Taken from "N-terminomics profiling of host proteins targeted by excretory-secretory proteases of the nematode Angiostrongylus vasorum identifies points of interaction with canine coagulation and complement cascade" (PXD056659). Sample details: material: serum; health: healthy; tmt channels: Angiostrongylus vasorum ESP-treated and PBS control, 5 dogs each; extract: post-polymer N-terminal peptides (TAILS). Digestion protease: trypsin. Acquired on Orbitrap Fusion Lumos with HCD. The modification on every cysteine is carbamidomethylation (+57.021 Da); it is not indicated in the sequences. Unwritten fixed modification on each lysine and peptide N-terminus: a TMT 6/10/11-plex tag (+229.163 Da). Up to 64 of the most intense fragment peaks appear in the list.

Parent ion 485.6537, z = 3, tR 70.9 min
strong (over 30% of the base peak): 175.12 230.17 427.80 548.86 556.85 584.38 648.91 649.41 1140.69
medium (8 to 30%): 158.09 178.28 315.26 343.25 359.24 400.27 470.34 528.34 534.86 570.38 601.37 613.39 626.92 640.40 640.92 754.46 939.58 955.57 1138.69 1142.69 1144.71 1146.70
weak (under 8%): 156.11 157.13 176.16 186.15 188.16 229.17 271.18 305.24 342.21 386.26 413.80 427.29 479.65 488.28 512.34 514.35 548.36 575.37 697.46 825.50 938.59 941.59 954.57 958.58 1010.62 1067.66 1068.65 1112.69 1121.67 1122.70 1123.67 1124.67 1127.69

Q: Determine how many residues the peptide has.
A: Length: 9 residues.

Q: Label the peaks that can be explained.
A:
158.09  y1-17
175.12  y1
230.17  whole tag
271.18  y2-17
315.26  a1
342.21  y3-17
343.25  b1
359.24  y3
400.27  b2
427.80  b4^2
479.65  precursor-18^3
488.28  y4
512.34  int(GPK)
528.34  y7^2
548.86  b6^2
556.85  y8^2
575.37  b7-18^2
584.38  b7^2
601.37  y5
640.92  b8^2
941.59  y6-17
1112.69  y8

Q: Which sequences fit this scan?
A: LGPKIEALR [99%]